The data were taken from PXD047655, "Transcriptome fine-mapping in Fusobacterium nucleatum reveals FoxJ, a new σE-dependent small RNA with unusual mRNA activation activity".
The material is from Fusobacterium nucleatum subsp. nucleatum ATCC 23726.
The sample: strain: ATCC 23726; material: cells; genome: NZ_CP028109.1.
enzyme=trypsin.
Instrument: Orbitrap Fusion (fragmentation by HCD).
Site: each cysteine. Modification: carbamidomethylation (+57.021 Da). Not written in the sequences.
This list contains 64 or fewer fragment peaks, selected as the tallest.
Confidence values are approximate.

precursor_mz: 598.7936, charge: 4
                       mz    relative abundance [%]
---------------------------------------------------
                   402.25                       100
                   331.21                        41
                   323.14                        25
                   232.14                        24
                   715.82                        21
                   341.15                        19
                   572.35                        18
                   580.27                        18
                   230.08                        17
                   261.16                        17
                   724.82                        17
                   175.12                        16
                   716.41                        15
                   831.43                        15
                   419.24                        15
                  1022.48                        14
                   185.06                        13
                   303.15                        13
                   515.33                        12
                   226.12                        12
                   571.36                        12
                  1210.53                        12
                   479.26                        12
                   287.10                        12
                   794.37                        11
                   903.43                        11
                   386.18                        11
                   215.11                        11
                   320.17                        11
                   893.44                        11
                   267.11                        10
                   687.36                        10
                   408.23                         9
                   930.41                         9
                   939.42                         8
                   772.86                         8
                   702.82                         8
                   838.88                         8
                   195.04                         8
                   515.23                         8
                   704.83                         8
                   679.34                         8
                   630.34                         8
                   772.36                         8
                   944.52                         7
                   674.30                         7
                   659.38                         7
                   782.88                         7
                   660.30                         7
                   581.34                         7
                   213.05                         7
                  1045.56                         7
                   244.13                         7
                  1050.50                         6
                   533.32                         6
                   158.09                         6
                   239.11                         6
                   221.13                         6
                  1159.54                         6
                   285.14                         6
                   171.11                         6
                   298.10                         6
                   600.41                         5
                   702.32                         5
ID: YRVPNGSEFCHTLN[+0.9840]GSGLAVGR [confident]
Modified residues: deamidation on N14 | Formula: C102H158N32O33S | Mass error: +2.6 ppm | Explained intensity: 58% | Cleavages seen: 17 of 21 | Source protein: Serine--tRNA ligase (serS, Q8RH11) | Location: 366-387 | Taxon: Fusobacterium nucleatum | Precursor neutral mass: 2391.145 Da | Order not shown by the fragments: Y1-R2, P4-N5, S7-E8, G15-S16
Assigned peaks: 158.09 = y1-NH3, 171.11 = int(GL), 175.12 = y1, 215.11 = y2-NH3, 232.14 = y2, 239.11 = int(HT), 298.10 = int(CH), 303.15 = b2-NH3, 320.17 = b2, 331.21 = y3, 402.25 = y4, 419.24 = b3, 515.33 = y5, 572.35 = y6, 630.34 = b5, 674.30 = b11++, 687.36 = b6, 715.82 = b12-H2O++, 716.41 = y8, 724.82 = b12++, 772.36 = b13-H2O++, 772.86 = b13-NH3++, 831.43 = y9, 838.88 = b14++, 903.43 = b8, 930.41 = b17-H2O++, 939.42 = b17++, 944.52 = y10, 1045.56 = y11, 1050.50 = b9, 1210.53 = b10